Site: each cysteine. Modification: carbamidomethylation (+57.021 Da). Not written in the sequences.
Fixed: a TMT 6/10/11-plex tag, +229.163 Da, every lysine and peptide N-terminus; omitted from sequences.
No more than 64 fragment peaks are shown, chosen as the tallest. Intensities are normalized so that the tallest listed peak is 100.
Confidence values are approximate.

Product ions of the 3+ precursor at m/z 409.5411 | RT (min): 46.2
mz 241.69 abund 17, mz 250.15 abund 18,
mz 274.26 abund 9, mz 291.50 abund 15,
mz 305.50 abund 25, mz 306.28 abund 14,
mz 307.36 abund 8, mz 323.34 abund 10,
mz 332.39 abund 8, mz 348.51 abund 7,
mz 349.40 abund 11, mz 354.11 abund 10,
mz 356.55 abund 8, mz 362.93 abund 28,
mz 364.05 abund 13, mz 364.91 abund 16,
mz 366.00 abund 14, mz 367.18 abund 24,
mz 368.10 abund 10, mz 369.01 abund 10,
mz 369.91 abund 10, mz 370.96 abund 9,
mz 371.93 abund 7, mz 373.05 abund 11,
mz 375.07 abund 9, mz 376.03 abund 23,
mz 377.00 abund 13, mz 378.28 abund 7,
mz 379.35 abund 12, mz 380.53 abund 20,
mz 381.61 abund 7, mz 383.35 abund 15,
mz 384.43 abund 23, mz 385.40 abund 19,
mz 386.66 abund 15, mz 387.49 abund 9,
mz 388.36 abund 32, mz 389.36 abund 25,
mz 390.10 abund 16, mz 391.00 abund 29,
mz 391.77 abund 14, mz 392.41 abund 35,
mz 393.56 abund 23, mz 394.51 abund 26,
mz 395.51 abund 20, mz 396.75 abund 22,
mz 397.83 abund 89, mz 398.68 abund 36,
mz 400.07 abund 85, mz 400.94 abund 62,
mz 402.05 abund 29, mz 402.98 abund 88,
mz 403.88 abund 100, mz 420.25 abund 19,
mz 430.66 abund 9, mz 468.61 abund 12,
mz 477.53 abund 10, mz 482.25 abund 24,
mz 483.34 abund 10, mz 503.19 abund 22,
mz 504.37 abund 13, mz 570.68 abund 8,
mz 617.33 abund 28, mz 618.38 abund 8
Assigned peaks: 274.26 y2 | 388.36 y3 | 503.19 y4 | 617.33 y5 | 430.66 y7^2 | 367.18 b1 | 482.25 b2 | 420.25 b5^2 | 403.88 p-H2O^3 | 483.34 b2 13C | 618.38 y5 13C
Candidates, best first:
1. HDQNDNVR, probability 99%
Mods: only the fixed ones; Monoisotopic mass: 1225.6003 Da; Matched intensity: 21%; Cleavages seen: 6 of 7; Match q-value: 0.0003; Protein's organism: Synechococcus elongatus

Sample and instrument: The sample is from Synechococcus elongatus PCC 7942 = FACHB-805. Recorded for this sample: strain: PCC 7942; time: dawn; extract: insoluble pellet fraction. Proteins were subjected to digestion with trypsin. These are CID spectra acquired on Orbitrap Fusion Lumos. Fragment m/z values are accurate only to about 0.5.